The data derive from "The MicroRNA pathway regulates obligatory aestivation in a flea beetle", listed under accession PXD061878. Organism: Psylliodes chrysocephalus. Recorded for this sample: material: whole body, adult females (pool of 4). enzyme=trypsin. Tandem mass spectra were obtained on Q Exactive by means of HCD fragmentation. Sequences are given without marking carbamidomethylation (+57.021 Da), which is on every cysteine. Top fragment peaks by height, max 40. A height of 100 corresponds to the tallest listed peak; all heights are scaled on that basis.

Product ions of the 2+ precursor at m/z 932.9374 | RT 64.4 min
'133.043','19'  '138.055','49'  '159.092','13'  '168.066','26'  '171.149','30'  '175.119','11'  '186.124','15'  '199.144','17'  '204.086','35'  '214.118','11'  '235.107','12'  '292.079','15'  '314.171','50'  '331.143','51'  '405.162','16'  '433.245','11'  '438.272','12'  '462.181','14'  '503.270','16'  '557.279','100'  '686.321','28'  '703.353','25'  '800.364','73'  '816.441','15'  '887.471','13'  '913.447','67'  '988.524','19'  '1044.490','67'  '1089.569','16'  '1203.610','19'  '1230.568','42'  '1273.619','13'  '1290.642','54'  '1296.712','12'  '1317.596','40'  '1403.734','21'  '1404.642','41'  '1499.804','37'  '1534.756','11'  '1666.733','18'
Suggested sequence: VVDFSSWMINEPNNGR
Assignment confidence: secure
Molecular formula: C81H121N23O26S | Monoisotopic mass: 1863.8574 Da | Precursor error: +1.5 ppm | Bond coverage: 11 of 15 | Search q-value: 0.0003 | Source protein: C-type lectin domain-containing protein (PSYICH_LOCUS13351, A0A9P0D7W0) | Location: 242-257 | Species: Psylliodes chrysocephalus | Observed mass: 1863.860 Da | Order not shown by the fragments: P12-G15
Marked peaks: 175.119 = y1 | 557.279 = y5 | 686.321 = y6 | 800.364 = y7 | 913.447 = y8 | 1044.490 = y9 | 1230.568 = y10 | 1317.596 = y11 | 1404.642 = y12 | 1666.733 = y14 | 199.144 = b2 | 314.171 = b3 | 171.149 = a2 | 235.107 = int(FS) | 405.162 = int(SWM) | 159.092 = Imm-W